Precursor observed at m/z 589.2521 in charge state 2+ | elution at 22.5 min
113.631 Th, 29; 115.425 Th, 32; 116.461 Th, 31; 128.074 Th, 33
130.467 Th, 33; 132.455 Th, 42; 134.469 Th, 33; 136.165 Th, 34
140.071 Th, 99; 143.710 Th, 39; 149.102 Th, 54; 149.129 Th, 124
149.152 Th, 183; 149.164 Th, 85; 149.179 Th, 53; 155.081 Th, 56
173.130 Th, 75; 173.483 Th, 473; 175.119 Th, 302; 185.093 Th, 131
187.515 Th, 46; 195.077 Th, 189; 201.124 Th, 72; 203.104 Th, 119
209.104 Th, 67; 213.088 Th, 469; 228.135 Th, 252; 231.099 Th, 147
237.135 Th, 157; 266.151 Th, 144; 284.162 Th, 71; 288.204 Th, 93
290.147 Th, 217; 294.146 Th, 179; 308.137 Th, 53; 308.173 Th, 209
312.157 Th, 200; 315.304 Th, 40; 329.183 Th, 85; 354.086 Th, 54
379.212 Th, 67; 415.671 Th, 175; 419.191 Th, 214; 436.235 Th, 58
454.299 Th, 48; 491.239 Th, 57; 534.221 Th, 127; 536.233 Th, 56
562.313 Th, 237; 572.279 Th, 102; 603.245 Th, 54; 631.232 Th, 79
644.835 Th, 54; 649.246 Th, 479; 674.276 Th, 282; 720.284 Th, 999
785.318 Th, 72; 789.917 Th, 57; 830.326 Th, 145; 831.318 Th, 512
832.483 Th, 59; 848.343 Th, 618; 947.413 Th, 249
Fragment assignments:
175.119	y1
290.147	y2
419.191	y3
534.221	y4
649.246	y5
720.284	y6
848.343	y7
947.413	y8
231.099	b2
631.232	y5-H2O
830.326	y7-H2O
831.318	y7-NH3
415.671	y7-H2O^2
213.088	b2-H2O
312.157	b3-H2O
203.104	a2
173.130	internal TV-CO
201.124	internal TV
228.135	internal VQ
329.183	internal TVQ
Possible peptides:
1. ETVQAS[Formyl]DEDR, probability 90%
Calculated monoisotopic mass: 1176.4895 Da | Mass error: +0.1 ppm | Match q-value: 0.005 | Protein match: Paramyosin (MEDL_24660, A0A8S3RM96) | Protein's organism: Mytilus edulis | Measured neutral mass: 1176.490 Da | Stretches of unproven order: E1-T2

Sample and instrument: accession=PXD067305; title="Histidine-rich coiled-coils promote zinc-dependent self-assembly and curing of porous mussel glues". Sample source (organism): Mytilus edulis. The digestion used trypsin. What were the spectra measured on? Orbitrap Fusion.